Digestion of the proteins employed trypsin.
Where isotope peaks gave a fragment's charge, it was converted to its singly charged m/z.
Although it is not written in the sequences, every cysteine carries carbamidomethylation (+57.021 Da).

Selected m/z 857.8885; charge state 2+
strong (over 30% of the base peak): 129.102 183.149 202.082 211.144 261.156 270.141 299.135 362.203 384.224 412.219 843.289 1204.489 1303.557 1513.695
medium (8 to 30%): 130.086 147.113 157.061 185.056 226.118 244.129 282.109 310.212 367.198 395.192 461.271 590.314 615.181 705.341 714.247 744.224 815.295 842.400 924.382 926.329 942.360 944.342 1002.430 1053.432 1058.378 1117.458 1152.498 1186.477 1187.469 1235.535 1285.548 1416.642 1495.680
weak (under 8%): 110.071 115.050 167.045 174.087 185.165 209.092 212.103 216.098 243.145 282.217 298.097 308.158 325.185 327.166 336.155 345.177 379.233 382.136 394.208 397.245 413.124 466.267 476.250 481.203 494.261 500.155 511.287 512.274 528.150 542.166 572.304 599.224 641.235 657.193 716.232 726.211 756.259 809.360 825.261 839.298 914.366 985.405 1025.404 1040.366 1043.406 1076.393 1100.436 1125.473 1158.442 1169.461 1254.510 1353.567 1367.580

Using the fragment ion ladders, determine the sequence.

Converting the precursor at m/z 857.8885 (2+) to neutral mass gives 1713.762 Da.

y ions in order from the C-terminus, measured from water plus a proton (19.018):
y1 147.113: +128.095 = K
y2 261.156: +114.043 = N
y3 362.203: +101.047 = T
y4 461.271: +99.068 = V
y5 590.314: +129.043 = E
y6 705.341: +115.027 = D
y7 842.400: +137.059 = H
y8 1002.430: +160.030 = C(+57.02)
y9 1117.458: +115.028 = D
y10 1204.489: +87.031 = S
y11 1303.557: +99.068 = V
y12 1416.642: +113.085 = L/I
y13 1513.695: +97.053 = P
From the end of the y ladder to the whole peptide (MH+): 201.07 = tentatively N + S, order unknown

b-ion ladder, read starting at the N-terminus, from a single proton (1.007):
b2 202.082: +201.075 = tentatively N + S, order unknown
b3 299.135: +97.053 = P
b4 412.219: +113.084 = L/I
b5 511.287: +99.068 = V
b(n) 1254.510: +743.223 = unidentified residues
b(n) 1353.567: +99.057 = V
Taking water and the last b ion from MH+ leaves 343.19 = unidentified residues

From these steps alone: <201.075>PLVSDCHDEVTNK. Leu and Ile weigh the same, so both are written L.

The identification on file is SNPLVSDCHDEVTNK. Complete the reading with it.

201.075 = SN (calculated 201.075)
Calculated mass 1713.763 Da; observed 1713.762 Da.

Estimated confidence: very high, 99%
Ions assigned: 147.11 (y1) | 261.16 (y2) | 362.20 (y3) | 461.27 (y4) | 590.31 (y5) | 705.34 (y6) | 842.40 (y7) | 1002.43 (y8) | 1117.46 (y9) | 1204.49 (y10) | 1303.56 (y11) | 1416.64 (y12) | 1513.70 (y13) | 202.08 (b2) | 299.14 (b3) | 412.22 (b4) | 511.29 (b5) | 1254.51 (b11) | 1353.57 (b12) | 129.10 (y1-H2O) | 130.09 (y1-NH3) | 243.15 (y2-H2O) | 244.13 (y2-NH3) | 345.18 (y3-NH3) | 572.30 (y5-H2O) | 985.41 (y8-NH3) | 1100.44 (y9-NH3) | 1186.48 (y10-H2O) | 1187.47 (y10-NH3) | 1285.55 (y11-H2O) | 1495.68 (y13-H2O) | 185.06 (b2-NH3) | 282.11 (b3-NH3) | 394.21 (b4-H2O) | 395.19 (b4-NH3) | 494.26 (b5-NH3) | 174.09 (a2) | 384.22 (a4) | 183.15 (int(PL-CO)) | 211.14 (int(PL)) | 212.10 (int(NP)) | 216.10 (int(TN)) | 298.10 (int(CH)) | 310.21 (int(PLV)) | 325.19 (int(NPL)) | 382.14 (int(HDE)) | 397.25 (int(PLVS)) | 413.12 (int(DCH)) | 481.20 (int(HDEV)) | 500.16 (int(SDCH)) | 512.27 (int(PLVSD)) | 528.15 (int(DCHD)) | 542.17 (int(CHDE)) | 110.07 (imm(H))